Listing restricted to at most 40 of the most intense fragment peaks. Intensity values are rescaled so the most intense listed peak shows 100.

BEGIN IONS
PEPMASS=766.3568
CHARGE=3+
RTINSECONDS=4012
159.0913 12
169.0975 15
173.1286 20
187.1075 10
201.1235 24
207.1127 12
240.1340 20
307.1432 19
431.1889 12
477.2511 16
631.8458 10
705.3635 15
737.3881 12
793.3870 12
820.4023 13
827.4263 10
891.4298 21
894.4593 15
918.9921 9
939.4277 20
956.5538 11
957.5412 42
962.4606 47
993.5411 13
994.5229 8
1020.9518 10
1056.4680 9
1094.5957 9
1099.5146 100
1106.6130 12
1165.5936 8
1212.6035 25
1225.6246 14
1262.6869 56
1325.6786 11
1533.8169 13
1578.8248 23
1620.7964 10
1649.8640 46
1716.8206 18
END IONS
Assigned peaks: 307.1432 y2; 477.2511 y4; 705.3635 y6; 820.4023 y7; 891.4298 y8; 962.4606 y9; 1099.5146 y10; 1212.6035 y11; 1325.6786 y12; 1716.8206 y15; 187.1075 b2; 939.4277 b17²⁺; 169.0975 b2-H2O; 240.1340 b3-H2O
Matches:
#1 VSAYC[Carbamidomethyl]DEFLIHAADVEGLC[Carbamidomethyl]K 0.99
Modified residues: carbamidomethylation on C5 and carbamidomethylation on C19
Calculated monoisotopic mass: 2296.0504 Da
Mass error: -0.8 ppm
Share of listed intensity explained: 45%
Cleavages seen: 12 of 19
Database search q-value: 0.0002
Measured neutral mass: 2296.049 Da

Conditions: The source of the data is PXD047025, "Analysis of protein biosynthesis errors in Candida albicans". The sample was obtained from Candida albicans. Sample details: strain: T0; genotype: wild type; material: cells; medium: YPD; time: exponential phase (OD 1.0-1.5). The protein sample was treated with trypsin for digestion. Measured on Q Exactive.